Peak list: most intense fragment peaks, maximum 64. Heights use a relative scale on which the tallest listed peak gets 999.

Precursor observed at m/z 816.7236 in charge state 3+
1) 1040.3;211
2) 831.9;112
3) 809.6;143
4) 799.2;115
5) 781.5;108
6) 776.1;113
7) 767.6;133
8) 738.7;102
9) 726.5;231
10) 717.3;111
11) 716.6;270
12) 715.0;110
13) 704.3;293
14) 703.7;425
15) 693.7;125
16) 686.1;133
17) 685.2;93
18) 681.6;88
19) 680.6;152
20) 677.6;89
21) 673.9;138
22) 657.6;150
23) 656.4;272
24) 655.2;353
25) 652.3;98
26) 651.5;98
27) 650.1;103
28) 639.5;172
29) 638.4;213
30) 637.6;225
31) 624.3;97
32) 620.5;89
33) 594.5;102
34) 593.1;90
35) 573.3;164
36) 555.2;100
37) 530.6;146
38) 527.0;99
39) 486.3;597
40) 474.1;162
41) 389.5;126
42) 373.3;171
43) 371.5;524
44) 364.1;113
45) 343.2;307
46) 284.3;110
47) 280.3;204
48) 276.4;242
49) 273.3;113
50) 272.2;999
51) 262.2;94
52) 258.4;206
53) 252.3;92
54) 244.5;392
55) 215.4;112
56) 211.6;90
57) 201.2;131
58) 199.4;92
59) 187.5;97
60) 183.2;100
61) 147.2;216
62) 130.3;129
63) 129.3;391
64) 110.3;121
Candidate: [-17.0265]-QC[+57.0215]VDSTLTEEDKIHATTFIEK
How sure: firm, 99%
Next best: n/a
Mods: cyclisation to pyroglutamate on the N-terminus and carbamidomethylation on C2 | Elemental formula: C105H166N26O39S | Calculated monoisotopic mass: 2447.1526 Da | Mass error: -1.5 ppm | Bonds covered: 14 of 20 | Measured neutral mass: 2447.149 Da
Annotation:
110.3 imm(H)
129.3 y1-H2O
147.2 y1
272.2 b2
276.4 y2
343.2 a3
389.5 y3
474.1 y8++
486.3 b4
530.6 y9++
573.3 b5
594.5 y10++
637.6 y5
655.2 y17+++
716.6 y12++
738.7 y6
809.6 y7
831.9 y14++

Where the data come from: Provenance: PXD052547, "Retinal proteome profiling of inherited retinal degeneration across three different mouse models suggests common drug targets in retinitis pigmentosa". Biological source: Mus musculus. Recorded for this sample: material: retina; genotype: RhoP23H/WT heterozygous; health: retinitis pigmentosa model (autosomal dominant). Protease: trypsin. Mass spectrometer: Orbitrap Fusion Lumos. Fragmentation method: HCD. Fragment m/z values are accurate only to about 0.5.